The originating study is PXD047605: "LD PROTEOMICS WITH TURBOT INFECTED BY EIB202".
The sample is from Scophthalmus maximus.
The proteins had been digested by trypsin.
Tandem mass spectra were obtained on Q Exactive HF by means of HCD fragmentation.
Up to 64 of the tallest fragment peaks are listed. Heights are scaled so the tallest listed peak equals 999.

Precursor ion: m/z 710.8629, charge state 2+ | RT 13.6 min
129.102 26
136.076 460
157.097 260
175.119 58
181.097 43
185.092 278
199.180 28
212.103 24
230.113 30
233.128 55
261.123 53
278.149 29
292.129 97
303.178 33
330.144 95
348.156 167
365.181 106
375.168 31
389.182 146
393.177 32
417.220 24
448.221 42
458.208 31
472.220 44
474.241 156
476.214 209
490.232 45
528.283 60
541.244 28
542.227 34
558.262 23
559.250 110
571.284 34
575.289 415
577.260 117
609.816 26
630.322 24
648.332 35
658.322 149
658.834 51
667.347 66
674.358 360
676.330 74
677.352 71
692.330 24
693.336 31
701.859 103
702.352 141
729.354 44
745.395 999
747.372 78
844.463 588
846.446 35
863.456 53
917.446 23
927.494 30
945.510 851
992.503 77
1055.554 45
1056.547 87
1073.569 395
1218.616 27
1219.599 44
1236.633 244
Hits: {"SPYQTVAVTGNQR": 0.99}
Chemical formula: C60H97N19O21
Mass error: +0.4 ppm
Matched intensity: 91%
Cleavages seen: 12 of 12
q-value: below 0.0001
Peaks accounted for: 136.08 = imm. Y, 157.10 = a2, 175.12 = y1, 185.09 = b2, 212.10 = int(QT-H2O), 230.11 = int(QT), 233.13 = int(PY-CO), 261.12 = int(PY), 292.13 = int(YQ), 303.18 = y2, 330.14 = b3-H2O, 348.16 = b3, 375.17 = int(YQT-H2O), 389.18 = int(PYQ), 393.18 = int(YQT), 417.22 = y3, 448.22 = a4, 458.21 = b4-H2O, 474.24 = y4, 476.21 = b4, 490.23 = int(PYQT), 528.28 = y10-H2O^2, 558.26 = y5-NH3, 559.25 = b5-H2O, 575.29 = y5, 577.26 = b5, 609.82 = y11-H2O^2, 648.33 = a6, 658.32 = b6-H2O, 658.83 = y12-NH3^2, 667.35 = y12^2, 674.36 = y6, 676.33 = b6, 701.86 = parent-H2O^2, 702.35 = parent-NH3^2, 729.35 = b7-H2O, 745.40 = y7, 747.37 = b7, 844.46 = y8, 927.49 = y9-H2O, 945.51 = y9, 1055.55 = y10-H2O, 1056.55 = y10-NH3, 1073.57 = y10, 1218.62 = y11-H2O, 1219.60 = y11-NH3, 1236.63 = y11